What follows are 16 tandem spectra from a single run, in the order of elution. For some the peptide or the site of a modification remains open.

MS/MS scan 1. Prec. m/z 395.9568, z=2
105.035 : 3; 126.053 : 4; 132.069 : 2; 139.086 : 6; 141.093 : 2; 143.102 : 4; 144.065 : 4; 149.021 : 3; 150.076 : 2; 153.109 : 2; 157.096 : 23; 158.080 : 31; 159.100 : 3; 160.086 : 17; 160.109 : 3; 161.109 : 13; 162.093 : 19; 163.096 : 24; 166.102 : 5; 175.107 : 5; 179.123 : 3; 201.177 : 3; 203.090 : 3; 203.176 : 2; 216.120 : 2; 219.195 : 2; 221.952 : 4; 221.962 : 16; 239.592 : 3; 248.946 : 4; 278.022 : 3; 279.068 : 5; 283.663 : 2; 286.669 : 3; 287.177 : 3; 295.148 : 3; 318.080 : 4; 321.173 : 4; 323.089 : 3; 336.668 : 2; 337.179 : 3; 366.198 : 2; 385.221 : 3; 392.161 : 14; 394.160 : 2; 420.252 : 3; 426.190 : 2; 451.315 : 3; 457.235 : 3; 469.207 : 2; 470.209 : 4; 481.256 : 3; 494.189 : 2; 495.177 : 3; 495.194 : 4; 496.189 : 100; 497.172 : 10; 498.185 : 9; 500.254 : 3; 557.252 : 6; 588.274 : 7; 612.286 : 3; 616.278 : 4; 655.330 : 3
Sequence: unknown

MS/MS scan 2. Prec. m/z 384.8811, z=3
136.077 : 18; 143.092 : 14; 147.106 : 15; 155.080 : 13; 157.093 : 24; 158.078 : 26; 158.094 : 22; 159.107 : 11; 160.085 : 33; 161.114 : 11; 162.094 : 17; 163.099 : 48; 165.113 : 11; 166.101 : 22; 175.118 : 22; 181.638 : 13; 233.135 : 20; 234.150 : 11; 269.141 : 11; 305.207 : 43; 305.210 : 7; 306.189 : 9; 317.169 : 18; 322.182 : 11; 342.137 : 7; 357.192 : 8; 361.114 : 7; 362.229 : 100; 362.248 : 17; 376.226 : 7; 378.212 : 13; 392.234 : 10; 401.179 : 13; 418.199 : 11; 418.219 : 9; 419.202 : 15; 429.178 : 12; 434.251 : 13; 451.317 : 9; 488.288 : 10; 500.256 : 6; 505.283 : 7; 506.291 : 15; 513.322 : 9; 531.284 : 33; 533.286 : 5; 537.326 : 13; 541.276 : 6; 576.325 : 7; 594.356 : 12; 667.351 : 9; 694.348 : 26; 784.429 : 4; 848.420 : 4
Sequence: [iTRAQ8plex]-GPYINER (prob. 0.85)
Modifications: an iTRAQ 8-plex tag on the N-terminus; Cleavages seen: 5 of 6; Protein's organism: Thermococcus eurythermalis; Order taken from the database: N5-E6
Marked peaks:
362.229 b_1
531.284 y_4
694.348 y_5
158.094 y_1-NH3
175.118 y_1
136.077 imm Y
401.179 y_3-NH3
594.356 a_3
418.199 y_3
305.210 whole tag

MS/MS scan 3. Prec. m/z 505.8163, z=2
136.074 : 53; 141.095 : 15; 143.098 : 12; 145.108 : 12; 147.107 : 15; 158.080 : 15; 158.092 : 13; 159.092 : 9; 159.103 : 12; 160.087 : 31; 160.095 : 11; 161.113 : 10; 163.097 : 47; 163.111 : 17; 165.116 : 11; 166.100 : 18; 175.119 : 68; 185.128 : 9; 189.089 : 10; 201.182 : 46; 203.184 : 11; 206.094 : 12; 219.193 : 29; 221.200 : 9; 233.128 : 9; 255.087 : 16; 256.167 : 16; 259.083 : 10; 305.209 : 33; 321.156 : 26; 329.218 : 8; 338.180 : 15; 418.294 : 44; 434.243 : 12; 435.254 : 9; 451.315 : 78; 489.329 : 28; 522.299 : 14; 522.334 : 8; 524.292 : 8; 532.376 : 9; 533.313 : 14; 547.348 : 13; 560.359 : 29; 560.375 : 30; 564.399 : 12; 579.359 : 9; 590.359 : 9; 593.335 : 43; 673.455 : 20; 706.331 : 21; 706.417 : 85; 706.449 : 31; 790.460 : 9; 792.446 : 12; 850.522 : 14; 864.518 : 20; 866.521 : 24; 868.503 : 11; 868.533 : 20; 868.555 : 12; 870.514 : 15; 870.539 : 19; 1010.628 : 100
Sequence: no reliable match

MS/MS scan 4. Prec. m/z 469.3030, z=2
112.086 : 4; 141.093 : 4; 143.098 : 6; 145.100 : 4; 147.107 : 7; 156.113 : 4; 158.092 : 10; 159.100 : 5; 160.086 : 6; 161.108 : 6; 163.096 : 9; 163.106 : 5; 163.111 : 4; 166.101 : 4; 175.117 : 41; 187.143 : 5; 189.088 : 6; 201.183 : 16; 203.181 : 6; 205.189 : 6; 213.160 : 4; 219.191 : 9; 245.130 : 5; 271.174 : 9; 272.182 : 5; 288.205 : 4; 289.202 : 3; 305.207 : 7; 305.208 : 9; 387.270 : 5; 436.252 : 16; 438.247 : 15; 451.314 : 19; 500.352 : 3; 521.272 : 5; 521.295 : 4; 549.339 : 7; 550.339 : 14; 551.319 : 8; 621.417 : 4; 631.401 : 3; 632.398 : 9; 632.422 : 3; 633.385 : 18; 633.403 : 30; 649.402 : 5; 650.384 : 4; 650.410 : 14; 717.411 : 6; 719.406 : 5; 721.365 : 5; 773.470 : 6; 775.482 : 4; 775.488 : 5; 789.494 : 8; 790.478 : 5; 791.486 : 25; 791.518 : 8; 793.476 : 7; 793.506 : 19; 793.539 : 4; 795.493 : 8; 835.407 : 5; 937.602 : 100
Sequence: unknown

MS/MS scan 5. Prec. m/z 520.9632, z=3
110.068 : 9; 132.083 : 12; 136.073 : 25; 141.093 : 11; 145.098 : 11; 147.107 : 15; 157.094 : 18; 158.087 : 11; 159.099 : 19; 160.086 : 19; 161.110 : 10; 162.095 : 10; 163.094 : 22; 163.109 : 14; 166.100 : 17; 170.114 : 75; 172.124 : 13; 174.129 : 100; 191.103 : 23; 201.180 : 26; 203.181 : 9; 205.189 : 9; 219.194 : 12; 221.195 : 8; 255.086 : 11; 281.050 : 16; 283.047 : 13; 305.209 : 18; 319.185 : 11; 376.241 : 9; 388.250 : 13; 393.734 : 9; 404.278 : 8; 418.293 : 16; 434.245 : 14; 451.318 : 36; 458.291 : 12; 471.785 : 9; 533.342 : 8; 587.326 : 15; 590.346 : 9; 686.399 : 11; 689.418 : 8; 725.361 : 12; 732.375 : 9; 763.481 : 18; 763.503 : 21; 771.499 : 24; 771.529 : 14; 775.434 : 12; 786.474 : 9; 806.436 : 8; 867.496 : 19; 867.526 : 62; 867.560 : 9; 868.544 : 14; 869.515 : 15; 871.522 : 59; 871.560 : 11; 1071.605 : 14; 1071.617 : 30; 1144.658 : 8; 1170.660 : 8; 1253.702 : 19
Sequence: [iTRAQ8plex]-RLPDGVEVTVTA (prob. 0.65)
Marked peaks:
191.103 y_2
1253.702 b_9-H2O
305.209 whole tag
1071.605 b_7
786.474 b_4
471.785 b_6^2
1170.660 b_8

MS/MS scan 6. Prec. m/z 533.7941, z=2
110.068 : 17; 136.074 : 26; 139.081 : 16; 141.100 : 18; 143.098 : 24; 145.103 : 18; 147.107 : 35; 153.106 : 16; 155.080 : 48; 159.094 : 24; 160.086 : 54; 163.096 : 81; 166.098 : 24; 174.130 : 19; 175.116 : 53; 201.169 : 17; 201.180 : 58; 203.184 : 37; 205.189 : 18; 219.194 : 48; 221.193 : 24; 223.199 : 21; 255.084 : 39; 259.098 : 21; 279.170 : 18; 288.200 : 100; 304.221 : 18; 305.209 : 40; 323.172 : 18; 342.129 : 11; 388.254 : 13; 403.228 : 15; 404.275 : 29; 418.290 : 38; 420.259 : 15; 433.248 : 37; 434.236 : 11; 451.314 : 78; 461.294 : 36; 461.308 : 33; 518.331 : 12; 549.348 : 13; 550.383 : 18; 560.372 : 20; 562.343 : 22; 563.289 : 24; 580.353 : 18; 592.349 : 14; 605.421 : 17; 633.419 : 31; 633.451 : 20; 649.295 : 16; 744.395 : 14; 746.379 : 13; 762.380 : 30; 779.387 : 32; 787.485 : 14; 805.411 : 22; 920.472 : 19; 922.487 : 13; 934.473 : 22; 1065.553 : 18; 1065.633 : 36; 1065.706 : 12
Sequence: unidentified

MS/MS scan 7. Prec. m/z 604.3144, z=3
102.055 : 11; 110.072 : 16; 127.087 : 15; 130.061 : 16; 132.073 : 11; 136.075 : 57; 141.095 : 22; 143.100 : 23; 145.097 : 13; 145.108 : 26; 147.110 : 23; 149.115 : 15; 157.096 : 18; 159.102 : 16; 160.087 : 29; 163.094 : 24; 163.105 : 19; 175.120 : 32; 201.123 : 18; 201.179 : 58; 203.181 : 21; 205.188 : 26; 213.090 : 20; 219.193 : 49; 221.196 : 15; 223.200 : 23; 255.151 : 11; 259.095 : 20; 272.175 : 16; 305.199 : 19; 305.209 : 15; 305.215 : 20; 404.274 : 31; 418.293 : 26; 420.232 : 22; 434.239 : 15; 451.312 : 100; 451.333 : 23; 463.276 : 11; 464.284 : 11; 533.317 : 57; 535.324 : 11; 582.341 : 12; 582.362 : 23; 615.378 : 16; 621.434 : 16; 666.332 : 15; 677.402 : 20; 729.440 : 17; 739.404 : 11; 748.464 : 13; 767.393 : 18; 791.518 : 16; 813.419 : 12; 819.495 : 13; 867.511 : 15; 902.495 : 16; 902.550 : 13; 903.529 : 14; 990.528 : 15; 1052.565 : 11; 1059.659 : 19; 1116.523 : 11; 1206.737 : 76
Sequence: no confident match

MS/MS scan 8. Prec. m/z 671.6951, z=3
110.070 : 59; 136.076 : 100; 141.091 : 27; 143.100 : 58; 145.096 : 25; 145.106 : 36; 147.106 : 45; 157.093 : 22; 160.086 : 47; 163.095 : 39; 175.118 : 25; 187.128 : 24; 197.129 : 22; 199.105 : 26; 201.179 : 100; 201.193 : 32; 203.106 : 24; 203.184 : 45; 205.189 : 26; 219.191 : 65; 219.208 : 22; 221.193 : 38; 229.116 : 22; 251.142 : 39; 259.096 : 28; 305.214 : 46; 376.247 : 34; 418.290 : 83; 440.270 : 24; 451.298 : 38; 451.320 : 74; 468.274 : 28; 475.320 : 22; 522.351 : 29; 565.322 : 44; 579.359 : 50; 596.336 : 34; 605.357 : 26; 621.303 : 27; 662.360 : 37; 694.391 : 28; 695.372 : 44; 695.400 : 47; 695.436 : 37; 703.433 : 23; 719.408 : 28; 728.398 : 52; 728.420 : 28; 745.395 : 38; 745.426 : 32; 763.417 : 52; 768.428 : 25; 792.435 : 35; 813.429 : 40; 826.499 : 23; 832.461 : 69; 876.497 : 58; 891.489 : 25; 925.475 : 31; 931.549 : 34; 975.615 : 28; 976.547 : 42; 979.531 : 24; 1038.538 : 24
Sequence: [iTRAQ8plex]-IGVEIDPATGGPVVNDR (prob. 0.45)
Marked peaks:
418.290 b_1
305.214 whole tag
813.429 y_8
931.549 b_6
175.118 y_1
703.433 b_4
475.320 b_2

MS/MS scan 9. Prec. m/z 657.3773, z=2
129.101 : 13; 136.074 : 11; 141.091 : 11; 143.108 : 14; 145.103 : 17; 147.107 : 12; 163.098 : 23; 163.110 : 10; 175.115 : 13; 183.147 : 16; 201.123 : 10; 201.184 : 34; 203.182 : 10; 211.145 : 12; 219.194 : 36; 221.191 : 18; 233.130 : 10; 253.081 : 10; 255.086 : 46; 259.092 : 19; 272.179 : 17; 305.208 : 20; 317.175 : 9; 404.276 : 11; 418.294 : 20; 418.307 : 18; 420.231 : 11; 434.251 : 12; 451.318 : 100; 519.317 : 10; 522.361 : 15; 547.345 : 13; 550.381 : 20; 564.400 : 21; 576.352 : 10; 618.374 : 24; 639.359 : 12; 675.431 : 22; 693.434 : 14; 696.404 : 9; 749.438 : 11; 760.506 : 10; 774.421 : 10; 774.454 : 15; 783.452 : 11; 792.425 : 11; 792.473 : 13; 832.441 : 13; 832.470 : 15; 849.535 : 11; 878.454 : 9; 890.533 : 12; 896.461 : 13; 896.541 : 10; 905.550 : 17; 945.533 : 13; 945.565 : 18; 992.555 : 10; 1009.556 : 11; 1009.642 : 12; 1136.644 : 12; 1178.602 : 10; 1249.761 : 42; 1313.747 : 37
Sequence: [iTRAQ8plex]-LM[Oxidation]LYALNR (prob. 0.25)
Marked peaks:
1313.747 prec
418.294 b_1
832.470 y_7-CH4SO
896.461 y_7
749.438 y_6
136.074 imm Y

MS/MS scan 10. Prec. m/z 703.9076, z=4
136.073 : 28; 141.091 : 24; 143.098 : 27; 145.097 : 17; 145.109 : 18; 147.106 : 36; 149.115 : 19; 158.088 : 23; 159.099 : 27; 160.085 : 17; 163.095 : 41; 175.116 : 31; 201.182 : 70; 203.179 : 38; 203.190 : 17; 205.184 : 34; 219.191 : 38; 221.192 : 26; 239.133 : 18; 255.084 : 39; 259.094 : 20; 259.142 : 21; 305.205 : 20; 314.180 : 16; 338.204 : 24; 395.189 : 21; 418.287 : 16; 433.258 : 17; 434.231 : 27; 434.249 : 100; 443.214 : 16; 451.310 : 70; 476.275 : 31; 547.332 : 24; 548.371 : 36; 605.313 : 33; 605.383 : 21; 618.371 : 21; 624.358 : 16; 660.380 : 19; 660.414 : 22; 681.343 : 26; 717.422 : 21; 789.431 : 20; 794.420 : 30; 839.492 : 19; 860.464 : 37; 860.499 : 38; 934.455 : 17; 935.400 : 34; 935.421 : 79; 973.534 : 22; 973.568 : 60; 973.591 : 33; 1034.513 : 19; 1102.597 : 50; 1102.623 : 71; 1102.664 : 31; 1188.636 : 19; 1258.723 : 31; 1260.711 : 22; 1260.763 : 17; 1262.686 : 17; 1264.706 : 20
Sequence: no peptide assigned

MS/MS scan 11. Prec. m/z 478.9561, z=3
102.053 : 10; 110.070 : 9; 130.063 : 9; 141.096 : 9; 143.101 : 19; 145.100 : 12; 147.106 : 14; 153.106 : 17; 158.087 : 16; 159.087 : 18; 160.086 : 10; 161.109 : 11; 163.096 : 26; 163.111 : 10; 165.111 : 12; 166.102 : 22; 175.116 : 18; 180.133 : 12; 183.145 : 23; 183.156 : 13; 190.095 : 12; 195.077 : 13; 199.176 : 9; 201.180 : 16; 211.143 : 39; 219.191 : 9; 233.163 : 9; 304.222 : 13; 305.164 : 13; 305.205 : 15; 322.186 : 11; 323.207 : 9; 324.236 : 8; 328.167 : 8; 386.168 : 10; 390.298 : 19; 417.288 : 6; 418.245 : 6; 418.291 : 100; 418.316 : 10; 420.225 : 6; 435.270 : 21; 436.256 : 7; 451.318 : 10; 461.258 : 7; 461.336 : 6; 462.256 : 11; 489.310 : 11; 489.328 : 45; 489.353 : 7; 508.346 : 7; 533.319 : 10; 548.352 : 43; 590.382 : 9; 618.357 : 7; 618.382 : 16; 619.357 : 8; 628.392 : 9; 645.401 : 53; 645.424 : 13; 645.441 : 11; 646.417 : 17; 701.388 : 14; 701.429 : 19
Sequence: no confident match

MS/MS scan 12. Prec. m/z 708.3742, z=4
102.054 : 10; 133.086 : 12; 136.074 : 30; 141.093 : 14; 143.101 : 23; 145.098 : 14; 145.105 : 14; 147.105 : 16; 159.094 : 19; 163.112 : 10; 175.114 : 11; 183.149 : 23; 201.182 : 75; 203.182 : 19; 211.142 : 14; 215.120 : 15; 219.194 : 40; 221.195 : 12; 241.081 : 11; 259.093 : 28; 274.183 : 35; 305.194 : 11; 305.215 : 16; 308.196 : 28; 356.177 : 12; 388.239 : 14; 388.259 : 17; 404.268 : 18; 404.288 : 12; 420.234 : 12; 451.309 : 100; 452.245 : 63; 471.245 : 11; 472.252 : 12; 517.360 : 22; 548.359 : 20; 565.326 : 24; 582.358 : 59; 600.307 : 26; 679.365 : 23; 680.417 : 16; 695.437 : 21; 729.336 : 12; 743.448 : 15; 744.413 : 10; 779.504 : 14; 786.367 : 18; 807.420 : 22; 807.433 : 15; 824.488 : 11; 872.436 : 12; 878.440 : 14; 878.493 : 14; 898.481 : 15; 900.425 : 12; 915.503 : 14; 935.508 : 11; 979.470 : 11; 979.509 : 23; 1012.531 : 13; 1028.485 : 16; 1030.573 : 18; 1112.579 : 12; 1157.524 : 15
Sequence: [iTRAQ8plex]-M[Oxidation]INQATPPIYEEGLEELMK[iTRAQ8plex] (prob. 0.95)
Modifications: an iTRAQ 8-plex tag on the N-terminus, oxidation on M1 and an iTRAQ 8-plex tag on K19; Cleavages seen: 9 of 18; Protein's organism: Thermococcus eurythermalis; Order taken from the database: A5-T6, P7-E15
Marked peaks:
451.309 y_1
452.245 b_1
582.358 y_2
136.074 imm Y
308.196 internal-PPI
565.326 b_2
979.509 b_6
679.365 b_3
695.437 y_3
807.433 b_4
1012.531 y_15^2
729.336 internal-PPIYEE
824.488 y_4
935.508 y_5-H2O
102.054 imm E

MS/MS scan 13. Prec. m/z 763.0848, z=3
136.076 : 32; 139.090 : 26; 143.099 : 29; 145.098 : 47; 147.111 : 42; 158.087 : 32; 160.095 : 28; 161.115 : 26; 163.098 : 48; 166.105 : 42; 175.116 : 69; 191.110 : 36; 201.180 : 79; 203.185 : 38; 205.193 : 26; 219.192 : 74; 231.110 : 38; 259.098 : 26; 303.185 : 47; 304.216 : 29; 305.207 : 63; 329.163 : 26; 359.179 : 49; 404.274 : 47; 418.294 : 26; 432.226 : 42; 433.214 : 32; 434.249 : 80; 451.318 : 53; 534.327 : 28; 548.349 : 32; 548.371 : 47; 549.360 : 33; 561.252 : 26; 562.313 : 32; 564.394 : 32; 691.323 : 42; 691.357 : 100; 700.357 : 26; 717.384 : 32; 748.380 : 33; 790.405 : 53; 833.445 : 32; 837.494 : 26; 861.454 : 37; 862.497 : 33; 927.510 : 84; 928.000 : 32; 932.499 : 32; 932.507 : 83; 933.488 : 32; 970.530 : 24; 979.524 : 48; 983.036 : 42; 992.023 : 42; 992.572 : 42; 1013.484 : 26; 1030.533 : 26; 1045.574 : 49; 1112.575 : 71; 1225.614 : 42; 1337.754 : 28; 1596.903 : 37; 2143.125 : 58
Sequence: [iTRAQ8plex]-EGAEVAAILVVVDREEGAR (prob. 0.98)
Modifications: an iTRAQ 8-plex tag on the N-terminus; Cleavages seen: 11 of 18; Protein's organism: Thermococcus eurythermalis; Order taken from the database: G2-A3, V5-A6, L9-V10, V11-D13, E16-A18
Marked peaks:
691.357 b_4
927.510 y_18^2
434.249 b_1
1112.575 y_10-NH3
175.116 y_1
1045.574 b_8
359.179 y_6^2
432.226 y_4
1596.903 y_15
861.454 b_6
562.313 b_3
932.499 b_7
1337.754 y_12-H2O
534.327 a_3
1013.484 y_9-NH3
1030.533 y_9
561.252 y_5

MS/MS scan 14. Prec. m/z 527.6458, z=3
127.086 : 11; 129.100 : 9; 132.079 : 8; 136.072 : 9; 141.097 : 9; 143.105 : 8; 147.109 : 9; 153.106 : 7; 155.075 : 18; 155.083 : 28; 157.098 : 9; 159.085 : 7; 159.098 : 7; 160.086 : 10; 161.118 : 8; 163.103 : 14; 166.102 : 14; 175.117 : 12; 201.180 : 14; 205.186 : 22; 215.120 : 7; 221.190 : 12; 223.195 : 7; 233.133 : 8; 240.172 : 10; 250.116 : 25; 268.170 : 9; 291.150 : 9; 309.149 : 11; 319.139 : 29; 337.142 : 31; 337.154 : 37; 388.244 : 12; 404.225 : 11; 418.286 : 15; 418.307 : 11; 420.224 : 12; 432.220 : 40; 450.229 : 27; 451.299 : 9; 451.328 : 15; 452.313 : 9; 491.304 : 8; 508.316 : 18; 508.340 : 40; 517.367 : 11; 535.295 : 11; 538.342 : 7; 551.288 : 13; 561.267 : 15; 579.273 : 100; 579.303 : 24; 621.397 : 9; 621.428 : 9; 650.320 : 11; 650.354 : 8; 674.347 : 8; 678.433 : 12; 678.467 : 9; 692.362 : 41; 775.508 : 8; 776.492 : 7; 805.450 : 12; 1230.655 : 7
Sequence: no reliable match

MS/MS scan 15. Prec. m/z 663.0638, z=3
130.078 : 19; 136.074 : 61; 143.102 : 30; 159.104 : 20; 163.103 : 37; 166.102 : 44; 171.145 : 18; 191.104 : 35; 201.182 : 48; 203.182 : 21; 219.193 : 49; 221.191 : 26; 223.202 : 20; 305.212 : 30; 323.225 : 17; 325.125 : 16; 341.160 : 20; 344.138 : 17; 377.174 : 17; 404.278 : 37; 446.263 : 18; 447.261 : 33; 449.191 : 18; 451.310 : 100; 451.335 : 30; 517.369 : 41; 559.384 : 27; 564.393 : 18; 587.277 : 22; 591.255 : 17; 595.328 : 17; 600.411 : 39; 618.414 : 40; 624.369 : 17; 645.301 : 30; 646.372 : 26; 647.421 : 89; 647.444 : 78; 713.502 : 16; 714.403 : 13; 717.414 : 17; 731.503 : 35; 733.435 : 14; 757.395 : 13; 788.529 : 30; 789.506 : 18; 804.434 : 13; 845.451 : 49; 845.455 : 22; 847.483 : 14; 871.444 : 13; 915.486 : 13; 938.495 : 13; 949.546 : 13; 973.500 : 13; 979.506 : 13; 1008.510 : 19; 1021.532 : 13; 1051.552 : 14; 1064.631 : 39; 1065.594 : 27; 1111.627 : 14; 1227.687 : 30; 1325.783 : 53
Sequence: [iTRAQ8plex]-VLTLGFEYLPVK[iTRAQ8plex] (prob. 0.80)
Marked peaks:
451.310 y_1
647.444 y_3
136.074 imm Y
517.369 b_2
618.414 b_3
600.411 b_3-H2O
1064.631 b_7
404.278 b_1
731.503 b_4
788.529 b_5
305.212 whole tag
1227.687 b_8

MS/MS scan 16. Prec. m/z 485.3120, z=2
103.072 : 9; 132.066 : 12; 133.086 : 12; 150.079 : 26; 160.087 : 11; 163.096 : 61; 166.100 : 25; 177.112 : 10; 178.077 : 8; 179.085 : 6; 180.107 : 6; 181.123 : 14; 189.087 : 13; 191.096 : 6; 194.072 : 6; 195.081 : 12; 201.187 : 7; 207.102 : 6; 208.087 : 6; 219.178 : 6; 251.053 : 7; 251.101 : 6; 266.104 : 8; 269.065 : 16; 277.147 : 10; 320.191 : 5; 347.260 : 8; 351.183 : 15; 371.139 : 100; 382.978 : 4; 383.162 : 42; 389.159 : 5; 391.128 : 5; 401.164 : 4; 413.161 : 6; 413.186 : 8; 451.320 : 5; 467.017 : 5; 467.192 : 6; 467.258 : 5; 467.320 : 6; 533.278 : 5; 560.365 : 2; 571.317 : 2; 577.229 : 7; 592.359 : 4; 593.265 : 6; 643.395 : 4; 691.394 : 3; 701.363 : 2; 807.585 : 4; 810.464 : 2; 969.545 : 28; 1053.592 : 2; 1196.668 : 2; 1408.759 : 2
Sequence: no reliable match

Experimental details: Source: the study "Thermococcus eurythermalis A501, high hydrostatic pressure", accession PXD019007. Organism of origin: Thermococcus eurythermalis. Cells lysed in urea/thiourea/CHAPS, reduced, alkylated, acetone precipitated, trypsin digested, 8-plex iTRAQ labelled, pooled, SCX fractionated into 20 fractions; nano-LC C18 35 min gradient, TripleTOF 5600 IDA. Sample details: strain: A501; material: cells; medium: Thermococcales rich medium; genome: CP008887-CP008888. Proteins were subjected to digestion with trypsin. Acquisition instrument: TripleTOF 5600.